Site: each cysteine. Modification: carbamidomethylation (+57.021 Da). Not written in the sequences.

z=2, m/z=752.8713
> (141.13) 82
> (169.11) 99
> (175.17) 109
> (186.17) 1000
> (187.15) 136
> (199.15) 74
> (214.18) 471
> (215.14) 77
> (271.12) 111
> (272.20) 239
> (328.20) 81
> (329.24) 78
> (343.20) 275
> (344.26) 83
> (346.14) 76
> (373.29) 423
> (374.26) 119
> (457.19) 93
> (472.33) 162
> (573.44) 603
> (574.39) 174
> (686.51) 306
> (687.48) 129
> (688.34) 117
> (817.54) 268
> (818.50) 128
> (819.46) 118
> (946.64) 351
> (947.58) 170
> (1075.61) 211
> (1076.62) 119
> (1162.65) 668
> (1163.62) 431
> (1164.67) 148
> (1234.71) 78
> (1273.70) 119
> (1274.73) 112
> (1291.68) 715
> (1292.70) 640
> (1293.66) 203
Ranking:
#1 NVESEEMITVTPR	firm, 99%
PTMs: none
Formula: C62H105N17O24S
Monoisotopic mass: 1503.7239 Da
Share of listed intensity explained: 84%
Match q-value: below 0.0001
From protein: DNA helicase (Nmar_0242, A9A310)
Protein positions: 556-568
Protein's organism: Nitrosopumilus maritimus
Neutral mass: 1503.728 Da
Order not shown by the fragments: N1-V2
Peak annotations:
> (141.13) 82 (none)
> (169.11) 99 (none)
> (175.17) 109 (y1)
> (186.17) 1000 (a2)
> (187.15) 136 (none)
> (199.15) 74 (none)
> (214.18) 471 (b2)
> (215.14) 77 (none)
> (271.12) 111 (none)
> (272.20) 239 (y2)
> (328.20) 81 (none)
> (329.24) 78 (none)
> (343.20) 275 (b3)
> (344.26) 83 (none)
> (346.14) 76 (none)
> (373.29) 423 (y3)
> (374.26) 119 (y3 isotope)
> (457.19) 93 (none)
> (472.33) 162 (y4)
> (573.44) 603 (y5)
> (574.39) 174 (y5 isotope)
> (686.51) 306 (y6)
> (687.48) 129 (y6 isotope)
> (688.34) 117 (b6)
> (817.54) 268 (y7)
> (818.50) 128 (y7 isotope)
> (819.46) 118 (none)
> (946.64) 351 (y8)
> (947.58) 170 (y8 isotope)
> (1075.61) 211 (y9)
> (1076.62) 119 (y9 isotope)
> (1162.65) 668 (y10)
> (1163.62) 431 (y10 isotope)
> (1164.67) 148 (none)
> (1234.71) 78 (none)
> (1273.70) 119 (y11-H2O)
> (1274.73) 112 (y11-H2O isotope)
> (1291.68) 715 (y11)
> (1292.70) 640 (y11 isotope)
> (1293.66) 203 (none)

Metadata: The material is from Nitrosopumilus maritimus SCM1. Recorded for this sample: strain: SCM1; material: whole cells; medium: trace metal clean medium with 1 mM ammonia. The proteins underwent trypsin digestion. Instrument for these spectra: Orbitrap Fusion. Fragments were measured at unit resolution, so match them within 0.5 m/z.